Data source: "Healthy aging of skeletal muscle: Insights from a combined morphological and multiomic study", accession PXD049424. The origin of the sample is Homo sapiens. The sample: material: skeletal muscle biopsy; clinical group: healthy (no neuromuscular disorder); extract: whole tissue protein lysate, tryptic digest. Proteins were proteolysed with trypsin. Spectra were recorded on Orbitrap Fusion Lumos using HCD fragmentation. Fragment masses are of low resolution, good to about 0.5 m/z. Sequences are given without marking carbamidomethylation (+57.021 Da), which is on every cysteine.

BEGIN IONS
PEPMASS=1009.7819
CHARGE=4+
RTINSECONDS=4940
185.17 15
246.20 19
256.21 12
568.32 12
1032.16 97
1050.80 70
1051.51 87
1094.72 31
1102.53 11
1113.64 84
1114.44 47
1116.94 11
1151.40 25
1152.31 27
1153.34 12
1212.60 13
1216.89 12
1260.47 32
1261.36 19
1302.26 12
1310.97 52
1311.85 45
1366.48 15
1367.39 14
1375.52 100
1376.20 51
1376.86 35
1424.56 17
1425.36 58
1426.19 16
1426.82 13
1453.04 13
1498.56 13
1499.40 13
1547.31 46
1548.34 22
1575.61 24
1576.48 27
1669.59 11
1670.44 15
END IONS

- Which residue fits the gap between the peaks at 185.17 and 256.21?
  The residue matching the gap of 71.04 is alanine (A), residue mass 71.04.

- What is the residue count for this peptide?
  The peptide has 37 residues.

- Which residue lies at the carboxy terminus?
  Lysine, written K.

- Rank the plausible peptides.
  IAAENSIGMGPFVETSEALVIREPITVPERPEDLEVK
Conf.: very high, 98%
Also possible: -

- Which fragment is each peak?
  185.17  b2
246.20  y2
256.21  b3
568.32  b6-H2O
1050.80  y28^3
1094.72  y29^3
1102.53  b31^3
1113.64  y30^3
1116.94  y19^2
1152.31  y20^2
1216.89  y21^2
1260.47  y22^2
1310.97  y23^2
1366.48  y24-H2O^2
1375.52  y24^2
1424.56  y25^2
1453.04  b28-H2O^2
1498.56  y26^2
1547.31  y27^2
1575.61  y28^2
1669.59  y30^2

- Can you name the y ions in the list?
  y2, y19, y20, y21, y22, y23, y24, y25, y26, y27, y28, y29 and y30.

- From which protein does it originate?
  Titin (TTN, Q8WZ42), residues 17617 to 17653.